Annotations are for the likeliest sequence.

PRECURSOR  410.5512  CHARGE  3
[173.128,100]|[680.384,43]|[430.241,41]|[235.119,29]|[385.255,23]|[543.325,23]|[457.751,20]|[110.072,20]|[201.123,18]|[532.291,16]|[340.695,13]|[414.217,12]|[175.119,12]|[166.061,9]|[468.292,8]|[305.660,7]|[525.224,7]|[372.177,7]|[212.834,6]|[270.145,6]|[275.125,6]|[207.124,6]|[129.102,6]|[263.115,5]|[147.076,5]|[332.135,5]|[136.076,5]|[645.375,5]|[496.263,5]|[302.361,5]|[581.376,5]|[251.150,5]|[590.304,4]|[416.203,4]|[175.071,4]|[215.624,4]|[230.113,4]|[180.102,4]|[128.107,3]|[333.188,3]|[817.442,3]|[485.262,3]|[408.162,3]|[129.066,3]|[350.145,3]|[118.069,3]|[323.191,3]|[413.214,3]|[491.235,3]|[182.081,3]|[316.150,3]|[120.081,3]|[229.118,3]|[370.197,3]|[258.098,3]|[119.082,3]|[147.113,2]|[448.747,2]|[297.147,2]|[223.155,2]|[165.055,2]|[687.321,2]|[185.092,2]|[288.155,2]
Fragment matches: 175.12 [y1]; 333.19 [y3]; 430.24 [y4]; 215.62 [y4(2+)]; 543.33 [y5]; 680.38 [y6]; 340.70 [y6(2+)]; 817.44 [y7]; 457.75 [y8(2+)]; 201.12 [b2]; 316.15 [b3]; 687.32 [b6]; 413.21 [y4-17]; 448.75 [y8-18(2+)]; 173.13 [a2]; 288.16 [a3]; 185.09 [internal PS]; 207.12 [internal PH-28]; 223.16 [internal HL-28]; 229.12 [internal LD]; 235.12 [internal PH]; 251.15 [internal HL]; 275.13 [internal HH]; 350.15 [internal DPH]; 372.18 [internal PHH]; 485.26 [internal PHHL]; 110.07 [imm. H]
Match: SLDPHHLPSAR
Reliability: confident
Also possible: none found
Modified residues: none; Elemental formula: C53H84N18O16; Calculated mass: 1228.6313 Da; Error: +0.4 ppm; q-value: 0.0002; Stretches of unproven order: S1-L2, S9-A10

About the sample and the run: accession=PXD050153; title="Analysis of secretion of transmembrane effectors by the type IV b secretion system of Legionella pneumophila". Sample from Legionella pneumophila. Protease used: trypsin. For these measurements the instrument was Q Exactive and fragmentation was done by HCD.